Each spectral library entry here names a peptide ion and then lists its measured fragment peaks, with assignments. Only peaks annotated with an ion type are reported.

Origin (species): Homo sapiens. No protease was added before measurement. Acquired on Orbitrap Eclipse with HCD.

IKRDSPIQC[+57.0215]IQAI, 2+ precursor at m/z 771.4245
1339.707 149 "b11"; 1211.648 620 "b10"; 1183.658 747 "a10"; 1098.575 433 "b9"; 938.540 979 "b8"; 921.499 104 "b8-NH3"; 810.481 684 "b7"; 782.488 604 "a7";
762.920 216 "prec-NH3(2+)"; 705.879 643 "b12(2+)"; 670.361 1000 "b11(2+)"; 661.856 198 "b11-NH3(2+)"; 606.332 507 "b10(2+)"; 600.347 319 "b5"; 583.322 103 "b5-NH3"; 549.789 695 "b9(2+)";
541.279 234 "b9-NH3(2+)"; 513.313 237 "b4"; 469.772 213 "b8(2+)"; 461.260 124 "b8-NH3(2+)"; 402.181 344 "internal-IQC[+57.0215]"; 349.199 105 "b6(2+)"; 331.199 229 "y3"; 314.175 161 "y3-NH3";
313.186 486 "y3-H2O"; 242.149 224 "internal-IQ"; 203.139 144 "y2"; 200.101 195 "internal-QA"; 133.041 134 "C(cam) immonium"; 132.100 242 "y1"
Chance of being right: 99%